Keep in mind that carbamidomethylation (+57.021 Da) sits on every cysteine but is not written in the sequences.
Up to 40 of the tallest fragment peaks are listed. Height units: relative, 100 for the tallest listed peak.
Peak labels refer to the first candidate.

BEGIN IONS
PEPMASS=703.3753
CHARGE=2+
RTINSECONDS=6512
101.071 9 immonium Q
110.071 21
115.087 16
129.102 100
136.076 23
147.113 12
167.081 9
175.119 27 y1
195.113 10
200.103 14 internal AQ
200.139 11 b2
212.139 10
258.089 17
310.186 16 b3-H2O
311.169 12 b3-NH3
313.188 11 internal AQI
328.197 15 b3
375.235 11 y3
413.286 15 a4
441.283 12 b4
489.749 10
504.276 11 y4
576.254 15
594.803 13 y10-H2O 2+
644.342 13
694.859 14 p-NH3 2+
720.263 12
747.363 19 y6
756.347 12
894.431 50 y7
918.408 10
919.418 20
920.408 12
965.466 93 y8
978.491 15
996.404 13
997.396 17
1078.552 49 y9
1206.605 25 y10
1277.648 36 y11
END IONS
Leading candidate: KAQIAFNEELSR (high, 99%)
Calculated mass: 1404.7361 Da
Error: -0.1 ppm
Protein: Cilia- and flagella-associated protein 53 (CFAP53, Q96M91)
Protein positions: 181-192
Residues the ladder does not order: N7-E8, L10-S11

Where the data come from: Sample species: Homo sapiens. The sample: material: ejaculated spermatozoa. Proteolysis: trypsin. Precursor fragmentation: HCD.